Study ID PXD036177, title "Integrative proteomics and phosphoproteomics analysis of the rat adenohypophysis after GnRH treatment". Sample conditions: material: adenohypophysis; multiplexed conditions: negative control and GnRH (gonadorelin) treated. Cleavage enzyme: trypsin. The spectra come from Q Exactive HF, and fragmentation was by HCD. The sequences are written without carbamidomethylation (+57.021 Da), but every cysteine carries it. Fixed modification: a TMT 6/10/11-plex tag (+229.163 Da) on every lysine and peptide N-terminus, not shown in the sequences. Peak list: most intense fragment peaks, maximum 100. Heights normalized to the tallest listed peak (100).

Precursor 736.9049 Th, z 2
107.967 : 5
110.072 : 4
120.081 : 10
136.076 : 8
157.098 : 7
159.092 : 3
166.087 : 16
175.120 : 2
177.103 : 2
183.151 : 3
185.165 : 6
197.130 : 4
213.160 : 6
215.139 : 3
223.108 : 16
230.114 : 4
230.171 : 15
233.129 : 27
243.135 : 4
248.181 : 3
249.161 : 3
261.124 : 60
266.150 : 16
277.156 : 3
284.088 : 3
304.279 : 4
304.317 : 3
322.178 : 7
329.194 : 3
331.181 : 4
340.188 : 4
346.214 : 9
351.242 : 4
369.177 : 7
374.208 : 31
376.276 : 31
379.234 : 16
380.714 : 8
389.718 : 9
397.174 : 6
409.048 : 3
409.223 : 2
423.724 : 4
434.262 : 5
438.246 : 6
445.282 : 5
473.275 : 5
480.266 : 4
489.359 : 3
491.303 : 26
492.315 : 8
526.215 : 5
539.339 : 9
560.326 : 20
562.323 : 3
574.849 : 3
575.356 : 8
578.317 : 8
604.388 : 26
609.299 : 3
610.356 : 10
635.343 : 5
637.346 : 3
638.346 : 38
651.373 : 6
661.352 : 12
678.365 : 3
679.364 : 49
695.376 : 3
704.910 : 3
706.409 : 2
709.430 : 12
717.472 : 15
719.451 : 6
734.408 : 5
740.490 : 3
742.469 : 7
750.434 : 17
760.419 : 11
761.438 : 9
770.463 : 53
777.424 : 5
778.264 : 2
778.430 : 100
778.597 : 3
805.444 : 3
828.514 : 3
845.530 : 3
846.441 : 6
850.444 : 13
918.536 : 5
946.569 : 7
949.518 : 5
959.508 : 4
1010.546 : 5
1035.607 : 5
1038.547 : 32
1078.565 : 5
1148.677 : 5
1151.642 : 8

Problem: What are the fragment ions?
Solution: y1 +F 166.087, y2 +G 223.108, y3 +V 322.178, y6 +PYI 695.376, b3 +SFN 578.317, b4 +T 679.364, b5 +V 778.430, b7 +PY 1038.547, b8 +I 1151.642, b4-H2O 661.352, b5-H2O 760.419, a4 651.373, a5 750.434, internal PYI 374.208, internal VPYI 473.275, imm(F) 120.081, imm(Y) 136.076, whole tag 230.171

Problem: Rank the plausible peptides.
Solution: SFNTVPYIVGF - firm

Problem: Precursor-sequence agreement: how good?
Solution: Theoretical m/z 736.9030; mass error +2.6 ppm.

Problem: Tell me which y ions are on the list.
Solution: y1, y2, y3 and y6.

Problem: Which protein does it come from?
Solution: Carboxylesterase 1C (Ces1c, P10959), residues 326 to 336 (not unique: other genes encoding it, 3).

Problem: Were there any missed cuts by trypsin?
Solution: No missed sites.